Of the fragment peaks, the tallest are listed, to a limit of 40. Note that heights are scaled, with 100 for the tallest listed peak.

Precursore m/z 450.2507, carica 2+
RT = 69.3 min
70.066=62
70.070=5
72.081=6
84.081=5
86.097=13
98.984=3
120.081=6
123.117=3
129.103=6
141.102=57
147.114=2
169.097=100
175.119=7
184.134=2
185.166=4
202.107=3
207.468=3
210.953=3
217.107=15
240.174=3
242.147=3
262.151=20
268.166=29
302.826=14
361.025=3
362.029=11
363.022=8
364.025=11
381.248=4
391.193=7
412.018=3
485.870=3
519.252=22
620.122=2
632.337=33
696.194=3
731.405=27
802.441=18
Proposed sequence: PAVLQESR (99%)
PTMs: none; Molecular formula: C38H66N12O13; Calculated mass: 898.4872 Da; Precursor error: -0.4 ppm; Explained intensity: 77%; Backbone bonds with an ion: 7 of 7; Organism: Mus musculus; Measured neutral mass: 898.487 Da; Residues the ladder does not order: none
Interpreted peaks: b2+ at 169.10, imm P at 70.07, a2+ at 141.10, y5+ at 632.34, b3+ at 268.17, y6+ at 731.41, y4+ at 519.25, y2+ at 262.15, y7+ at 802.44, imm L/I at 86.10, y1+ at 175.12, y3+ at 391.19, imm V at 72.08, b4+ at 381.25, a3+ at 240.17

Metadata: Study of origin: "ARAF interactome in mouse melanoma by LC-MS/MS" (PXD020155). Sample species: Mus musculus. Sample conditions: strain: NRAS-mutated mouse melanoma cells; material: cultured melanoma cells; medium: HAM F-12 with 10% fetal bovine serum; extract: anti-ARAF immunoprecipitation, on-bead tryptic digest. Digestion: trypsin. Instrument: Q Exactive HF-X, HCD.